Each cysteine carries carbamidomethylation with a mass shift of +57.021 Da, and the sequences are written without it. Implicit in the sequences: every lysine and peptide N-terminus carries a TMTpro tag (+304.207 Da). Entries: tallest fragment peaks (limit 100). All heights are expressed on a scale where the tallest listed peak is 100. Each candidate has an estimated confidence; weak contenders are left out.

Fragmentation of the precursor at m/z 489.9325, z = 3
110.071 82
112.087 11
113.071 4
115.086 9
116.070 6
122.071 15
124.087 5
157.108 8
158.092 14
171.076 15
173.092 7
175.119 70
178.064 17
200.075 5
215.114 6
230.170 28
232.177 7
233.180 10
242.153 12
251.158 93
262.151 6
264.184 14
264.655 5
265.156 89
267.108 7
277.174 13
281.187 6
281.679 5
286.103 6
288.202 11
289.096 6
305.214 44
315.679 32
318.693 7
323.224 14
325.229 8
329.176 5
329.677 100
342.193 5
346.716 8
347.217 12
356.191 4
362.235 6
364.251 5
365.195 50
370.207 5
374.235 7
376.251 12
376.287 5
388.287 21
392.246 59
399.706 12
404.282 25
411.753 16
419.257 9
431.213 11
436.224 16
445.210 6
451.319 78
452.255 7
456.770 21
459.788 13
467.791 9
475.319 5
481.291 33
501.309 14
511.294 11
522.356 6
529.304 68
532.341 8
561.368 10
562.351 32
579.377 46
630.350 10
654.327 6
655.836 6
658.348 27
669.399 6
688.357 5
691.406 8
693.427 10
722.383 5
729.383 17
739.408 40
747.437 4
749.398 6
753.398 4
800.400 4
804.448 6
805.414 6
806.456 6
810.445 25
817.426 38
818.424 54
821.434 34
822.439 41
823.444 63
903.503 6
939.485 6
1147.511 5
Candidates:
* SHEACQK - 0.99
Modifications: only the fixed ones; Formula: C49[13C]14H104N14[15N]4O19S; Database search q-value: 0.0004; From protein: Coagulation factor XI (F11, P03951); Residues: 313-319; Species: Homo sapiens; Measured neutral mass: 1466.776 Da
Ion assignments: H immonium (110.071) | b2^2 (265.156) | int. HE (267.108) | y2-NH3^2 (281.679) | int. CQ (289.096) | intact tag (305.214) | b3^2 (329.677) | b4-H2O^2 (356.191) | a1 (364.251) | b4^2 (365.195) | y3^2 (370.207) | b1 (392.246) | b5^2 (445.210) | y1 (451.319) | a2 (501.309) | b2-H2O (511.294) | b2 (529.304) | y2-H2O (561.368) | y2-NH3 (562.351) | y2 (579.377) | a3 (630.350) | b3 (658.348) | y3-NH3 (722.383) | b4 (729.383) | y3 (739.408) | y4 (810.445) | y5 (939.485)

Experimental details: Sample organism: Homo sapiens. Cleaved with trypsin. Note that the data were acquired on Orbitrap Exploris 480 with HCD fragmentation.